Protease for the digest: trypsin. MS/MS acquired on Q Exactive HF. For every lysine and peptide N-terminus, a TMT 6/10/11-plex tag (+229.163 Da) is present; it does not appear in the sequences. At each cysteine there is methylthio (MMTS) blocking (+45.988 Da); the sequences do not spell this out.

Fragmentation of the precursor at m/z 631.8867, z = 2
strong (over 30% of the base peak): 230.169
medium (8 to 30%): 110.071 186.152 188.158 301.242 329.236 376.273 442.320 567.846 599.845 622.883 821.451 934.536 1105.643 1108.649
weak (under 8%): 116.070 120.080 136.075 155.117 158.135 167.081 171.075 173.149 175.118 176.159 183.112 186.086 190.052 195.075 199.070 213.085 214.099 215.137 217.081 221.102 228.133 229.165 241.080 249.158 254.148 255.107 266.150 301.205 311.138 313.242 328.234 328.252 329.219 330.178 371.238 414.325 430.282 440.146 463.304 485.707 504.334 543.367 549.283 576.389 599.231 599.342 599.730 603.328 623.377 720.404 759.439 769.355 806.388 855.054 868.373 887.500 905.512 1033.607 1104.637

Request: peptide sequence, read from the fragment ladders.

From precursor m/z 631.8867 and charge 2+, the neutral mass comes to 1261.759 Da.

Starting from water plus a proton (19.018), the y series reads from the C-terminus:
y1 376.273: +357.255 = K(+229.16)
y2 504.334: +128.061 = Q
y4 720.404: +216.070 = maybe D + T, or E + S; order not shown
y5 821.451: +101.047 = T
y6 934.536: +113.085 = L/I
From the last y ion up to MH+: 328.23 = V with the terminal +229.16

b series (read from the N-terminus; start 1.007, a proton):
b1 329.236: +328.229 = V with the terminal +229.16
b2 442.320: +113.084 = L/I
b3 543.367: +101.047 = T
b5 759.439: +216.072 = maybe D + T, or E + S; order not shown
b6 887.500: +128.061 = Q
Last b -> MH+ - H2O (whole peptide): 357.26 = K(+229.16)

These singly charged ions give only part of the sequence: VLT<216.072>QK. Any L could be I.

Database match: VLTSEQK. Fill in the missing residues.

- SE: calculated 216.075, observed 216.072
Calculated mass 1261.765 Da; observed 1261.759 Da.

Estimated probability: 0.98
Peak annotations: 230.17 [tag ion] | 301.24 [a(1)] | 329.24 [b(1)] | 376.27 [y(1)] | 414.33 [a(2)] | 442.32 [b(2)] | 504.33 [y(2)] | 543.37 [b(3)] | 622.88 [precursor-H2O^2+] | 623.38 [precursor-NH3^2+] | 720.40 [y(4)] | 759.44 [b(5)] | 821.45 [y(5)] | 887.50 [b(6)] | 934.54 [y(6)]